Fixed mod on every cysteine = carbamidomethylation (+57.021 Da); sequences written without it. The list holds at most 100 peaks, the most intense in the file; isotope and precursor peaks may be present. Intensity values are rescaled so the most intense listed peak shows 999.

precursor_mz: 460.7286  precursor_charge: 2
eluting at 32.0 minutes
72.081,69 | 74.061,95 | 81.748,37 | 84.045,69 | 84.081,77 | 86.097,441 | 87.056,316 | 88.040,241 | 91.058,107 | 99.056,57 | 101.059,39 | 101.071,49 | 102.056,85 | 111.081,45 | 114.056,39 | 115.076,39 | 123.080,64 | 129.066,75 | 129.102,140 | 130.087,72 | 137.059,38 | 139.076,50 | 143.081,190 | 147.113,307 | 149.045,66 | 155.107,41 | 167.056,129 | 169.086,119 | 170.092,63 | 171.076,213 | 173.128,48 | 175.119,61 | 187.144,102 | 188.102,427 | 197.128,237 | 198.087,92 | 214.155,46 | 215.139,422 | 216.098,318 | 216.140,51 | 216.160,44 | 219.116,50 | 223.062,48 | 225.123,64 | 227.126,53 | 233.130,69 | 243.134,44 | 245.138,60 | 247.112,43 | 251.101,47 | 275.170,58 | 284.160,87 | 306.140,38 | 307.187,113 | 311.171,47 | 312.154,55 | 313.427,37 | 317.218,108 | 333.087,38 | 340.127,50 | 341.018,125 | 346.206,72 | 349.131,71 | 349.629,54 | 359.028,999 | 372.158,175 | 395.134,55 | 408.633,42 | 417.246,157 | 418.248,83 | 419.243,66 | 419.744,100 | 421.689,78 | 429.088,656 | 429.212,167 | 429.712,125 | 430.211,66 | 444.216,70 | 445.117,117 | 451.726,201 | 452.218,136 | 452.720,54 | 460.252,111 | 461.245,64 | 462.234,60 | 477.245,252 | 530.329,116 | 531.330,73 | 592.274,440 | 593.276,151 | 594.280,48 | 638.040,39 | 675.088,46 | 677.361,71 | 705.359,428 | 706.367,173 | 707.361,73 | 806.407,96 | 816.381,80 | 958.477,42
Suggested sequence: NTLDCGLK [99%]
PTMs: only the fixed ones
Formula: C37H65N11O14S
Theoretical neutral mass: 919.4433 Da
Explained intensity: 38%
Backbone bonds with an ion: 6 of 7
Protein match: Tricarboxylate transport protein, mitochondrial (Slc25a1, Q8JZU2)
Location: 258-265
Organism: Mus musculus
Residues the ladder does not order: G6-L7
Fragment assignments:
* 147.113 = y1 +K
* 317.218 = y3 +GL
* 477.245 = y4 +C
* 592.274 = y5 +D
* 705.359 = y6 +L
* 806.407 = y7 +T
* 216.098 = b2 +NT
* 129.102 = y1-H2O
* 130.087 = y1-NH3
* 198.087 = b2-H2O
* 311.171 = b3-H2O
* 312.154 = b3-NH3
* 87.056 = a1
* 188.102 = a2
* 451.726 = parent-H2O++
* 452.218 = parent-NH3++
* 333.087 = int. DCG
* 74.061 = immonium T
* 84.081 = immonium K-NH3
* 86.097 = immonium L/I
* 88.040 = immonium D
* 452.720 = parent-NH3++ 13C
* 593.276 = y5 13C
* 594.280 = y5 13C2
* 706.367 = y6 13C
Further peaks fit a co-eluting peptide: EIM[Oxidation]IAAQK (2+, m/z 460.25): b2 243.134, y2 275.170, y3 346.206, y4 417.246, y5 530.329, y6 677.361

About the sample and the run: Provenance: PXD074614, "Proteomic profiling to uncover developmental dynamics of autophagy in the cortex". The origin of the sample is Mus musculus. Recorded for this sample: material: cortical synaptosomes; genotype: wild type; time: postnatal day 5. Protease used: trypsin. The mass spectrometer was Q Exactive.